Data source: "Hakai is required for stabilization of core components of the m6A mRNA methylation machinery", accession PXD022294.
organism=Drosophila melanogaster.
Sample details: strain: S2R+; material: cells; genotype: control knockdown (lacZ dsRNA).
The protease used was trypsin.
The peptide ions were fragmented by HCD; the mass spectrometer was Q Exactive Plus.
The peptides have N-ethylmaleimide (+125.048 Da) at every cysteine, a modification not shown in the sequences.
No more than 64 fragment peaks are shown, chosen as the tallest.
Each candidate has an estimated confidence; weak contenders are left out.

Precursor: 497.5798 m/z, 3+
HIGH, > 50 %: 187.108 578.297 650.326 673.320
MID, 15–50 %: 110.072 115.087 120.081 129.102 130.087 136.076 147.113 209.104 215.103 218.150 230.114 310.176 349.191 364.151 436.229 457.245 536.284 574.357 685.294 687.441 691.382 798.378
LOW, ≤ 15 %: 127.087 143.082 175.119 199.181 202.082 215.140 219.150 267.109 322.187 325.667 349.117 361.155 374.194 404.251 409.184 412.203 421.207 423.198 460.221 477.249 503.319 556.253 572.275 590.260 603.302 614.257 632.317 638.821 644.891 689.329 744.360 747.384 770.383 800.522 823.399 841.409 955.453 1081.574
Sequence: DVAHLNPATDFYK 99%
Modified residues: none; Molecular formula: C68H99N17O21; Calculated monoisotopic mass: 1489.7201 Da; Intensity explained: 61%; Cleavages seen: 11 of 12; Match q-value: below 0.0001; Measured neutral mass: 1489.718 Da
Fragment matches:
110.072	imm. H
120.081	imm. F
129.102	y1-H2O
130.087	y1-NH3
136.076	imm. Y
147.113	y1
187.108	a2
209.104	AH internal
215.103	b2
310.176	y2
322.187	AHL internal
325.667	b6^2+
364.151	TDF internal
374.194	b7^2+
412.203	y7-H2O^2+
421.207	y7^2+
423.198	b4
436.229	AHLN internal
457.245	y3
536.284	b5
572.275	y4
603.302	y10^2+
632.317	b6-H2O
638.821	y11^2+
650.326	b6
673.320	y5
744.360	y6
747.384	b7
823.399	y7-H2O
841.409	y7
955.453	y8